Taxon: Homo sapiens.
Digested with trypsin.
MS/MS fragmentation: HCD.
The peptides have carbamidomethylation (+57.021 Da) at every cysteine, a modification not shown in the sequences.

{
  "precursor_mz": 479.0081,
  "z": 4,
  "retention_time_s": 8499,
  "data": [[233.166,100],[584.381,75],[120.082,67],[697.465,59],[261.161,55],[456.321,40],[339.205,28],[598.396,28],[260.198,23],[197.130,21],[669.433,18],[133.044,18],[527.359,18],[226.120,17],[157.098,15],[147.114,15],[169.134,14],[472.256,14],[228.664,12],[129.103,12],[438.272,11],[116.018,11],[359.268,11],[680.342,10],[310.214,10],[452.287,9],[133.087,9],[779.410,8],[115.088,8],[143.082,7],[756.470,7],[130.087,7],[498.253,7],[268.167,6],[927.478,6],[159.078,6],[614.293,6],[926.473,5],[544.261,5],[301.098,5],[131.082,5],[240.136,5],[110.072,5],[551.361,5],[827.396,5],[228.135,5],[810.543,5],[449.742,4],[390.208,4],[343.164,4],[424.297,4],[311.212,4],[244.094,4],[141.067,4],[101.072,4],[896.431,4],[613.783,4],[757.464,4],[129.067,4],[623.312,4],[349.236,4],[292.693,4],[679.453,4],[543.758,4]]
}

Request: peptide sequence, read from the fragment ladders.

Precursor neutral mass is 1912.003 Da (m/z 479.0081, charge state 4+).

Starting from water plus a proton (19.018), the y series reads from the C-terminus:
y1 147.114: +128.096 = K
y2 260.198: +113.084 = L/I
y3 359.268: +99.070 = V
y4 456.321: +97.053 = P
y5 527.359: +71.038 = A
y6 598.396: +71.037 = A
y7 669.433: +71.037 = A
y8 756.470: +87.037 = S
Last y ion to MH+: 1156.54 = a gap that this step does not resolve

The b-ion series, read from the N-terminus, with a start of 1.007 (one proton):
b? 157.098: +156.091 = a gap that could be R, or G + V
b? 228.135: +71.037 = A
b? 343.164: +115.029 = D
b? 680.342: +337.178 = a gap that this step does not resolve
b? 779.410: +99.068 = V
b? 926.473: +147.063 = F

The complement of y 756.470 lies 231.07 from b 926.473: a gap that could be A + C(+57.02)

These steps get as far as <156.091>AD<337.178>VF<231.07>SAAAPVLK, leaving the gaps open. L is written for L/I.

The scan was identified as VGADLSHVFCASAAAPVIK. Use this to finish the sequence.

VG accounts for the 156.091 gap (calc. 156.090).
LSH accounts for the 337.178 gap (calc. 337.175).
C(+57.02)A accounts for the 231.07 gap (calc. 231.068).
Its calculated mass is 1911.988 Da, and the precursor gives 1912.003.

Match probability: 99%
Annotation:
| m/z | ion |
|---|---|
| 110.072 | immonium H |
| 120.082 | immonium F |
| 129.103 | a2 |
| 130.087 | y1-NH3 |
| 133.044 | immonium C(cam) |
| 147.114 | y1 |
| 157.098 | b2 |
| 228.135 | b3 |
| 228.664 | y4(2+) |
| 240.136 | int(AAP) |
| 244.094 | int(GAD) |
| 260.198 | y2 |
| 268.167 | int(APV) |
| 310.214 | int(PVI) |
| 339.205 | int(AAPV) |
| 343.164 | b4 |
| 359.268 | y3 |
| 390.208 | b8(2+) |
| 456.321 | y4 |
| 527.359 | y5 |
| 543.758 | b10(2+) |
| 598.396 | y6 |
| 613.783 | b12-H2O(2+) |
| 669.433 | y7 |
| 680.342 | b7 |
| 756.470 | y8 |
| 779.410 | b8 |
| 926.473 | b9 |
| 927.478 | b9 M+1 |